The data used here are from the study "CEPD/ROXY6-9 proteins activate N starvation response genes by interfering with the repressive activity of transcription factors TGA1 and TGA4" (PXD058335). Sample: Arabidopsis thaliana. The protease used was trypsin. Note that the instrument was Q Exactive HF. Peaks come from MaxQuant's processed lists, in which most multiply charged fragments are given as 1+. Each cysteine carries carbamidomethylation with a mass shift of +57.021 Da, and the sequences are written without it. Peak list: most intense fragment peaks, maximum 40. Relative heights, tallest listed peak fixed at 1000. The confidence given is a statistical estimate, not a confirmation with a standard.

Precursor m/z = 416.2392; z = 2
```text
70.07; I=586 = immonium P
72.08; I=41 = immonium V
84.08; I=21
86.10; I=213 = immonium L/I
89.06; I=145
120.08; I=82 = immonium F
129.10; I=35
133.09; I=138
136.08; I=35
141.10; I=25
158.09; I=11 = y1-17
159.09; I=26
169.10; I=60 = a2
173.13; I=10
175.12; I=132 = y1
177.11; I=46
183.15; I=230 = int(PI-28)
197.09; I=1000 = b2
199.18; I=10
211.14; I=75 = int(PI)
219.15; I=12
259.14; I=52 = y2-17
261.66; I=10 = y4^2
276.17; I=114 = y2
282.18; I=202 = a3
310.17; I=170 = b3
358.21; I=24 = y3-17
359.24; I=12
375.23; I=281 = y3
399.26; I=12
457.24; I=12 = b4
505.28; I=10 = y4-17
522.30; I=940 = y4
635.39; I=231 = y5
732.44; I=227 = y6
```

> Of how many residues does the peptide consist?
A total of 7 residues.

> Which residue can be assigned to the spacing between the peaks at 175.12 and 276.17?
The separation is 101.05, consistent with threonine (T) at residue mass 101.05.

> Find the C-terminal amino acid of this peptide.
It is arginine (R).

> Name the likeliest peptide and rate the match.
1) [Formyl]-APIFVTR | 0.90